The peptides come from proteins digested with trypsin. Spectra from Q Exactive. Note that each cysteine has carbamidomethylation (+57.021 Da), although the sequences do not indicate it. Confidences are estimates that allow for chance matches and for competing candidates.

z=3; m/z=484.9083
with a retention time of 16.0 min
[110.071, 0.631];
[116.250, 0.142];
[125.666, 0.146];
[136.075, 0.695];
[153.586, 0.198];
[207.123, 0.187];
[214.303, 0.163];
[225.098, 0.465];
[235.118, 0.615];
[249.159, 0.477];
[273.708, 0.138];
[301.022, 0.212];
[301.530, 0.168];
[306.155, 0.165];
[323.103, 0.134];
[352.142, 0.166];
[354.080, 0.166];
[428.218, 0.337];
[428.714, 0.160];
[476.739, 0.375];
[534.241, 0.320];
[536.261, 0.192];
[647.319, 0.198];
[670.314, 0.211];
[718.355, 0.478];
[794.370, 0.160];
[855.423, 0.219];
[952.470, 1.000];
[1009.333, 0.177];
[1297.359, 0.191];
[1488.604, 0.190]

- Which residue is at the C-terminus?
  R, that is, arginine.

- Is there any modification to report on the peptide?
  No, there is none to report.

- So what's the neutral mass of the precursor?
  1451.703 Da, which is the difference m/z − 1.00728 multiplied by 3.

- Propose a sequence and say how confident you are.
  IYSHPHAIAQCR
P(correct): 0.99

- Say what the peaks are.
  952.470  y8
136.075  imm(Y)
110.071  imm(H)
235.118  int HP
718.355  y6
249.159  a2
225.098  int SH
476.739  y8^2
428.218  y7^2
534.241  y4
855.423  y7
670.314  y11^2
647.319  y5
207.123  int HP-CO
306.155  int PHA

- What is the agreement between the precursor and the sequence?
  The theoretical value, m/z 484.9103, yields a relative error of -4.2 ppm.

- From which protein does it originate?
  Bifunctional chorismate mutase/prephenate dehydratase (pheA, A0A0K2G777), residues 188 to 199.

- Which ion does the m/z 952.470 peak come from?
  The ion observed at m/z 952.470 is y8. It represents the last 8 residues (PHAIAQCR), charge 1+.

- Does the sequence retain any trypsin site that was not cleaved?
  There are none.